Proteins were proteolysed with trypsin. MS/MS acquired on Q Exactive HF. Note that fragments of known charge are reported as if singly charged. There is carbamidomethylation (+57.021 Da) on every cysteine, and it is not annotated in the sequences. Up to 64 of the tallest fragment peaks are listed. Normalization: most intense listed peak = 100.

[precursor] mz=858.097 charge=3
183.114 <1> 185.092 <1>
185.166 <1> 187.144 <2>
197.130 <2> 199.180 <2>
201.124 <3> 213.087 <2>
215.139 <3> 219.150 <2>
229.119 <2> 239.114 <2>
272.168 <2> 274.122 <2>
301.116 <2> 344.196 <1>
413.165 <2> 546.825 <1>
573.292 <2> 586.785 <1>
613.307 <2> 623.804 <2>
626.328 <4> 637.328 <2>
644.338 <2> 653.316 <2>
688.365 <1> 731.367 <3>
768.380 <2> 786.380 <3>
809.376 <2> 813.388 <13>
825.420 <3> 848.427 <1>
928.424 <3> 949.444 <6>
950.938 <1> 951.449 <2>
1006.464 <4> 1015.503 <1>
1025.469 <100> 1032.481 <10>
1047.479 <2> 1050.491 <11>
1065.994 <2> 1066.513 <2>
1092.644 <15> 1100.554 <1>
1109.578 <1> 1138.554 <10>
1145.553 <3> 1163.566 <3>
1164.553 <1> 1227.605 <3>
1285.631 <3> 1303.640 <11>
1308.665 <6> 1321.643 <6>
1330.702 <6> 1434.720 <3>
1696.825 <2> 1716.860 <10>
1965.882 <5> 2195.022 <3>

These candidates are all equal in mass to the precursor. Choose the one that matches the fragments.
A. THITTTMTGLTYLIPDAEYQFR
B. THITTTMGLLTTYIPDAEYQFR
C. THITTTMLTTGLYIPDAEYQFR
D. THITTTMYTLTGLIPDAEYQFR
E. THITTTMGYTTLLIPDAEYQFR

D, THITTTMYTLTGLIPDAEYQFR. Count of matched b and y ions: 10 for A, 8 for B, 8 for C, 14 for D and 11 for E.

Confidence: 99%
Assignments:
613.307 y4+
813.388 y6+
928.424 y7+
1025.469 y8+
1138.554 y9+
626.328 y10++
1308.665 y11+
239.114 b2+
786.380 b7+
949.444 b8+
1050.491 b9+
1163.566 b10+
1321.643 b12+
1434.720 b13+
1227.605 y21-NH3++
637.328 b6-H2O+
1032.481 b9-H2O+
1145.553 b10-H2O+
573.292 b10-H2O++
623.804 b11-H2O++
1303.640 b12-H2O+
185.092 int(PD-CO)
187.144 int(IT-CO)
197.130 int(IT-H2O)
213.087 int(PD)
215.139 int(IT)
413.165 int(PDAE)